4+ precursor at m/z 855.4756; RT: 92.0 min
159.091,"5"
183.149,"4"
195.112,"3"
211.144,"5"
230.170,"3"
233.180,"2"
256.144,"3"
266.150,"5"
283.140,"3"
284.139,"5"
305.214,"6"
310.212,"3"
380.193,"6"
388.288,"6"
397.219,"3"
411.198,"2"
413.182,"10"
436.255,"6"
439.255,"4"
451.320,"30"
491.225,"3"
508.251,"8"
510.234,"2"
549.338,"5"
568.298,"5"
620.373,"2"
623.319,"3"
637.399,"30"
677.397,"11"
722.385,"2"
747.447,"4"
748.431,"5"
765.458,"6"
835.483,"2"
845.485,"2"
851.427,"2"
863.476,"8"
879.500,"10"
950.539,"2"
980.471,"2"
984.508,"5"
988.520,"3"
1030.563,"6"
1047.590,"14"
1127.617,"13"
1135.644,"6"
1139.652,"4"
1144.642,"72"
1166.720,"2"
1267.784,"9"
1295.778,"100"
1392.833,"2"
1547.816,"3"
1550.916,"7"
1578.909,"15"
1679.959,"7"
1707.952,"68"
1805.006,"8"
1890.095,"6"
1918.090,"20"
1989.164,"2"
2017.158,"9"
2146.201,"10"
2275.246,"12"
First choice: (+304.21)-MLQWK(+304.21)PWEPLVEEPPANQWK(+304.21) (confident, 99%)
Modifications: a TMTpro tag on the N-terminus, a TMTpro tag on K5 and a TMTpro tag on K20
Calculated monoisotopic mass: 3417.8729 Da
Bond coverage: 19 of 19
Species: Rattus norvegicus
Neutral mass: 3417.873 Da
Order not fixed by the main ion series: none
Assigned peaks: {"451.320": "y1", "637.399": "y2", "765.458": "y3", "879.500": "y4", "950.539": "y5", "1047.590": "y6", "1144.642": "y7", "436.255": "b1", "549.338": "b2", "677.397": "b3", "863.476": "b4", "1295.778": "b5", "1392.833": "b6", "1578.909": "b7", "1707.952": "b8", "1805.006": "b9", "1918.090": "b10", "2017.158": "b11", "2146.201": "b12", "2275.246": "b13", "620.373": "y2-NH3", "747.447": "y3-H2O", "748.431": "y3-NH3", "1030.563": "y6-NH3", "1127.617": "y7-NH3", "835.483": "a4", "1267.784": "a5", "1550.916": "a7", "1679.959": "a8", "1890.095": "a10", "1989.164": "a11", "183.149": "internal-PL-CO", "195.112": "internal-PP", "211.144": "internal-PL", "256.144": "internal-PW-CO", "266.150": "internal-PPA", "283.140": "internal-PAN", "284.139": "internal-PW", "310.212": "internal-PLV", "380.193": "internal-PPAN", "411.198": "internal-PANQ", "413.182": "internal-PWE", "439.255": "internal-EPLV", "508.251": "internal-PPANQ", "510.234": "internal-PWEP", "568.298": "internal-PLVEE", "623.319": "internal-PWEPL", "722.385": "internal-PWEPLV", "845.485": "internal-K(+304.21)PWE", "159.091": "immonium W", "305.214": "intact tag"}

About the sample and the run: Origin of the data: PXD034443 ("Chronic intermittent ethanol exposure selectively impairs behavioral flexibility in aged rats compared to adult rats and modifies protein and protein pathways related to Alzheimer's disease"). This sample is of Rattus norvegicus origin. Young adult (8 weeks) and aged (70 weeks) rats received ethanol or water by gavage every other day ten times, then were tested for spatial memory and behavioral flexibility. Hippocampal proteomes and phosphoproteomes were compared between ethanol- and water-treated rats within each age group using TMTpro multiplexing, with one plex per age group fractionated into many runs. Sample conditions: material: hippocampus; time: aged (70 weeks old at start); tmt mix: ethanol gavage and water gavage rats; fraction: 18. Digestion of the proteins employed trypsin. These spectra were measured on Q Exactive HF.